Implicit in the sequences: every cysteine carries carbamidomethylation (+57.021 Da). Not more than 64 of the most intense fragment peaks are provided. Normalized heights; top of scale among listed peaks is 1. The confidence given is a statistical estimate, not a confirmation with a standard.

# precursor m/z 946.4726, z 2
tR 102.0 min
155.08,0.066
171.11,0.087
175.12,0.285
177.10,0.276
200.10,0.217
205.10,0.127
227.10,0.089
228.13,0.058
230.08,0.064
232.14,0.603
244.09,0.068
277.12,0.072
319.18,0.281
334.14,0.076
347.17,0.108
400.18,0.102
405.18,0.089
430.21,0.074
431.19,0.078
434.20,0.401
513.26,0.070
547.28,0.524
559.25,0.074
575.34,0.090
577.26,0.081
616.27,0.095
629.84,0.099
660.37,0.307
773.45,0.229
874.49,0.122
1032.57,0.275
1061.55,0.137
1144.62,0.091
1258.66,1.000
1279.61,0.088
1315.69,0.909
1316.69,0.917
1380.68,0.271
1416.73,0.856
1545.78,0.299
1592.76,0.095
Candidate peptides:
- AAGFETGPESATLILSDGR, probability 99%
Modifications: none; Elemental formula: C81H130N22O30; Calculated mass: 1890.9323 Da; Share of listed intensity explained: 86%; Backbone bonds with an ion: 14 of 18; Protein's organism: Ruegeria pomeroyi
Peak labels: 1258.66 [y12] | 1316.69 [y13+i] | 1315.69 [y13] | 1416.73 [y14] | 232.14 [y2] | 547.28 [y5] | 434.20 [y4] | 660.37 [y6] | 1545.78 [b16] | 175.12 [y1] | 319.18 [a4] | 177.10 [internal GF-28] | 1032.57 [y10] | 773.45 [y7] | 200.10 [b3] | 205.10 [internal GF] | 874.49 [y8] | 347.17 [b4] | 629.84 [y12^2] | 616.27 [b7-18] | 405.18 [internal AGFE] | 227.10 [internal PE] | 577.26 [b6] | 334.14 [internal GFE] | 559.25 [b6-18] | 277.12 [internal FE] | 155.08 [internal GP]

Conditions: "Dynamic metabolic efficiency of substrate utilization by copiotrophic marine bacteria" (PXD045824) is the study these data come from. Species in the dataset: Alteromonas macleodii and Ruegeria pomeroyi DSS-3. The sample: strain: DSS-3; material: cells; medium: acetate. Protein cleavage by trypsin. Acquisition was done on Orbitrap Fusion.